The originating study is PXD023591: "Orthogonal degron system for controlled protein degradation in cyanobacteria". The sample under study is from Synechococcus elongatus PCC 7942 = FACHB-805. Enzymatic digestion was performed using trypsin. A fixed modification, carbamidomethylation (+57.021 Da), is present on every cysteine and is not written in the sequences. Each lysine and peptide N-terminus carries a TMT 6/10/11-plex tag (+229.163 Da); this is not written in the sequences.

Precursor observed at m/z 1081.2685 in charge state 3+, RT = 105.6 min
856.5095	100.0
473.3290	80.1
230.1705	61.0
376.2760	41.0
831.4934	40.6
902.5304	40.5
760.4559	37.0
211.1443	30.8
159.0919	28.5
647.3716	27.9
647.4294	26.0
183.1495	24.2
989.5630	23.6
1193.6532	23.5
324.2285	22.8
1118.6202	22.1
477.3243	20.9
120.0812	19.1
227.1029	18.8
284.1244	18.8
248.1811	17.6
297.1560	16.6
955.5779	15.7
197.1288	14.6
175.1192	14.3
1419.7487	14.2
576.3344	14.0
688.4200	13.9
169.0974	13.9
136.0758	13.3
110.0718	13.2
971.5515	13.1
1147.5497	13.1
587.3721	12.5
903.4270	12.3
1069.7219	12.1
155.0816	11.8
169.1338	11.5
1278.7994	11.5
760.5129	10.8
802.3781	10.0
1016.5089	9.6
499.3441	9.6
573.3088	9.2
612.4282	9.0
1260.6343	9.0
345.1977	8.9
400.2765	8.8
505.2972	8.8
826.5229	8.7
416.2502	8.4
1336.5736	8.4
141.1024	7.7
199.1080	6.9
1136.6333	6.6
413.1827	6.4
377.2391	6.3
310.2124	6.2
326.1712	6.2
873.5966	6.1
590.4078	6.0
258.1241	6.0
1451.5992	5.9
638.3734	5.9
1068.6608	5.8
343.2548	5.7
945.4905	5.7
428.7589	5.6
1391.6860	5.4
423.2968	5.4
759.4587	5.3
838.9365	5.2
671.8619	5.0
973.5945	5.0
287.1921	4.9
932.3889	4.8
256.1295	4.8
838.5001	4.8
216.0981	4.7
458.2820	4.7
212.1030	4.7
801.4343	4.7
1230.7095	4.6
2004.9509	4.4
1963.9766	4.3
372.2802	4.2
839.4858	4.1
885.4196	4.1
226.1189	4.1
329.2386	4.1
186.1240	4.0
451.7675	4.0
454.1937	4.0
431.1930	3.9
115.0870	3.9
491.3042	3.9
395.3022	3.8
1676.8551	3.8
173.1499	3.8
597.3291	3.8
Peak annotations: y1 = 376.28 | y2 = 473.33 | y3 = 587.37 | y4 = 688.42 | y5 = 759.46 | y6 = 856.51 | y6 2+ = 428.76 | y7 = 955.58 | y8 = 1068.66 | y10 = 1278.80 | b1 = 377.24 | b2 = 505.30 | b3 = 576.33 | b4 = 647.37 | b5 = 760.46 | b6 = 831.49 | b7 = 902.53 | b8 = 989.56 | b9 = 1136.63 | b10 = 1193.65 | b12 = 1419.75 | b14 = 1676.86 | b17 = 1963.98 | y6-H2O = 838.50 | y6-NH3 = 839.49 | b8-H2O = 971.55 | b9-H2O = 1118.62 | int(PA-CO) = 141.10 | int(GP) = 155.08 | int(PA) = 169.10 | int(VP-CO) = 169.13 | int(PL-CO) = 183.15 | int(VP) = 197.13 | int(PE-CO) = 199.11 | int(PL) = 211.14 | int(NP) = 212.10 | int(TN) = 216.10 | int(PE) = 227.10 | int(WA) = 258.12 | int(GPE) = 284.12 | int(LVP) = 310.21 | int(PLL) = 324.23 | int(DPL) = 326.17 | int(PEW) = 413.18 | int(PLLV) = 423.30 | int(FGPE) = 431.19 | immonium F = 120.08 | immonium W = 159.09 | intact tag = 230.17
Best hit: FQAALAASFGPEWAATDPLLVPATNPK
Probability: 0.99
PTMs: only the fixed ones; Chemical formula: C146[13C]8H235N33[15N]2O41; Intensity explained: 69%; Backbone bonds with an ion: 21 of 26; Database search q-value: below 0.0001; Order not fixed by the main ion series: P11-E12, W13-A14, A15-D17, P18-L19